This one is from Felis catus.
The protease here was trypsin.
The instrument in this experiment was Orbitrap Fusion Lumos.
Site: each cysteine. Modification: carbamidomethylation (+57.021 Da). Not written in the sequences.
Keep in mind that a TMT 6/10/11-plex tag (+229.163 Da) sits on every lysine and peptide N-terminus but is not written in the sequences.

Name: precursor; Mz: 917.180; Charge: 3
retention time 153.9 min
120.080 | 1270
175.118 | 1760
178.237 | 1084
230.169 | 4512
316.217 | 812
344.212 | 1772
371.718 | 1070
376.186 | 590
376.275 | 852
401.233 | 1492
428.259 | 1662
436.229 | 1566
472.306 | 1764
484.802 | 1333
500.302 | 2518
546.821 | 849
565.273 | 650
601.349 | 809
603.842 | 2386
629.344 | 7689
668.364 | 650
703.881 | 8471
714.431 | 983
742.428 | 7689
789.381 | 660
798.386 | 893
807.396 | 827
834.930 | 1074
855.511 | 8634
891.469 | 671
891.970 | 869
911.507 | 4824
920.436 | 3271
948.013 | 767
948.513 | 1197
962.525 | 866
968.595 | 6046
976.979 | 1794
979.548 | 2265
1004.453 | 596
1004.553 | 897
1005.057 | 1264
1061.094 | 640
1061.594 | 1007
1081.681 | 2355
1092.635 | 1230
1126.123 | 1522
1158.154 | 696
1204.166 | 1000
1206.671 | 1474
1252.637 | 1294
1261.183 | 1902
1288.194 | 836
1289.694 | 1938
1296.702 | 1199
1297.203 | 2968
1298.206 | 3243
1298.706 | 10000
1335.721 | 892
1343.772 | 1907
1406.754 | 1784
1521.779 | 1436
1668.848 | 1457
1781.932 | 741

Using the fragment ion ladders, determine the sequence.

The precursor at m/z 917.180, charge 3+, has a neutral mass of 2748.518 Da.

y ions read from the C-terminal end; the starting point is water plus a proton (19.018):
y1 175.118: +156.100 = R
y3 436.229: +261.111 = a gap that could be F + N
y4 565.273: +129.044 = E
y6 979.548: +414.275 = a gap that could be G + K(+229.16)
y7 1092.635: +113.087 = L/I
y8 1206.671: +114.036 = N
y9 1335.721: +129.050 = E
y10 1406.754: +71.033 = A
y11 1521.779: +115.025 = D
y12 1668.848: +147.069 = F
y13 1781.932: +113.084 = L/I
Subtract the last y ion from the whole peptide (MH+): 967.59 = a gap of unknown composition

b-ion ladder, read starting at the N-terminus, from a single proton (1.007):
b1 344.212: +343.205 = N with the terminal +229.16
b2 401.233: +57.021 = G
b3 500.302: +99.069 = V
b4 629.344: +129.042 = E
b5 742.428: +113.084 = L/I
b6 855.511: +113.083 = L/I
b7 968.595: +113.084 = L/I
b8 1081.681: +113.086 = L/I
b10 1343.772: +262.091 = a gap that could be D + F, or M + M

That gives NGVELLLLFDAENL[414.275 Da]E[261.111 Da]R; these steps do not settle the rest. Each L may be isoleucine.

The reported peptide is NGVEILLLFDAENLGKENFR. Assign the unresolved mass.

414.275 Da is GK[TMT6plex], whose residues add up to 414.279.
261.111 Da is NF, whose residues add up to 261.111.
Total: 2748.522 Da calculated, 2748.518 Da from the precursor.

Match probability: 0.99
Peaks accounted for: 855.51 = b6, 703.88 = y10^2, 629.34 = b4, 742.43 = b5, 968.60 = b7, 911.51 = precursor-NH3^3, 230.17 = intact tag, 500.30 = b3, 603.84 = y8^2, 1081.68 = b8, 979.55 = y6, 1343.77 = b10, 1406.75 = y10, 344.21 = b1, 472.31 = a3, 175.12 = y1, 436.23 = y3, 401.23 = b2, 1206.67 = y8, 1668.85 = y12, 1521.78 = y11, 120.08 = imm F, 1005.06 = y15^2 iso1, 1092.64 = y7, 948.51 = y14^2 iso1, 834.93 = y12^2, 1061.59 = y16^2 iso1, 714.43 = a5, 1004.55 = y15^2, 1335.72 = y9, 891.97 = y13^2 iso1, 962.53 = y6-NH3, 546.82 = y7^2, 316.22 = a1, 601.35 = a4, 948.01 = y14^2, 1781.93 = y13, 891.47 = y13^2, 565.27 = y4, 668.36 = y9^2, 1061.09 = y16^2, 376.19 = int(LFD)